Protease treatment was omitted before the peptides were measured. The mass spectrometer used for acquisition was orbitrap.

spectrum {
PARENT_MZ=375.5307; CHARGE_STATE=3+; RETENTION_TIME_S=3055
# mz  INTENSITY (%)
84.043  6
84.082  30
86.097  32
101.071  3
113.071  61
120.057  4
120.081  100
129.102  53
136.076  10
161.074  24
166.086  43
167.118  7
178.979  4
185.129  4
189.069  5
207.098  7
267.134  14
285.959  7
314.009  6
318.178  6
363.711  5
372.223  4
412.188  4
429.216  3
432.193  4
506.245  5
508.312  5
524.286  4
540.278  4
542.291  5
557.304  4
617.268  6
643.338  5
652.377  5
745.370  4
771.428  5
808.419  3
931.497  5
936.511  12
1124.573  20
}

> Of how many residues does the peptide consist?
Number of residues: 10.

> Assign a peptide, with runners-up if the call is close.
GMKDGQKITF
Estimated probability: 99%

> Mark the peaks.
[(84.043, "imm(Q-NH3)"), (84.082, "imm(K-NH3)"), (86.097, "imm(L/I)"), (101.071, "imm(Q)"), (120.081, "imm(F)"), (161.074, "a2"), (166.086, "y1"), (189.069, "b2"), (267.134, "y2"), (432.193, "b4"), (508.312, "y4"), (617.268, "b6"), (745.370, "b7"), (808.419, "y7"), (936.511, "y8"), (1124.573, "parent")]

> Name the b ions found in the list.
b2, b4, b6 and b7.

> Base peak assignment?
m/z 120.081 is due to imm(F), that is, the immonium ion of phenylalanine.

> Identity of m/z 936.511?
Ion: y8. m/z: 936.511. Corresponds to the last 8 residues (KDGQKITF), charge 1+.

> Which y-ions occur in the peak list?
y1, y2, y4, y7 and y8.